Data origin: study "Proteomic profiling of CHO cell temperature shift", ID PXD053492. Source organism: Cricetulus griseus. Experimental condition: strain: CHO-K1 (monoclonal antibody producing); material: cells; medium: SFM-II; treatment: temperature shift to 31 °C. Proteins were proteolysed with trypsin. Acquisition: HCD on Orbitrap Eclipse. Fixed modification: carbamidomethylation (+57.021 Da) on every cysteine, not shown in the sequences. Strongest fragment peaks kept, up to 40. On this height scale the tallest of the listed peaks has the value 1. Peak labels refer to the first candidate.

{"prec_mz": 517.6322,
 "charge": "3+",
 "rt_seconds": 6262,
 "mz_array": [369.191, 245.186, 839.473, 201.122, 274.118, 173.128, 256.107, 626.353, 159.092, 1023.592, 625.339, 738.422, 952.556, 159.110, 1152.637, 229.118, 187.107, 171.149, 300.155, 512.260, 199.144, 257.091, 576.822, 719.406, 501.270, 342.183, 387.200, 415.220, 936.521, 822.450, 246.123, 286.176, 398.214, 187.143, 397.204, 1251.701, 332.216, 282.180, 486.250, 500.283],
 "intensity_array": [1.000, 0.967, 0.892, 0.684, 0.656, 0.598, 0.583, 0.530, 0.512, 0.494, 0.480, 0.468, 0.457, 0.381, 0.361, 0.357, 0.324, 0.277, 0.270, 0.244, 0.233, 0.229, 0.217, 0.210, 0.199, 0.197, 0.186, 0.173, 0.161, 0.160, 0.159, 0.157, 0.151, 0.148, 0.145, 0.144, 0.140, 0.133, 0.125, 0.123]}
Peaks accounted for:
mz,ion
839.47,y_7
201.12,b_2
173.13,a_2
626.35,y_11^2
1023.59,y_9
625.34,y_5
738.42,y_6
952.56,y_8
1152.64,y_10
229.12,VE internal
187.11,SV internal
171.15,VV-28 internal
300.16,VEA internal
512.26,y_4
199.14,VV internal
576.82,y_10^2
719.41,y_13^2
415.22,SVVE internal
822.45,y_7-17
286.18,SVV internal
398.21,y_3
1251.70,y_11
282.18,b_3-18
What it could be: {"ISVVEALTLLNNHK": "99%"}
Chemical formula: C69H119N19O21 | Observed mass: 1549.875 Da | Stretches of unproven order: N12-K14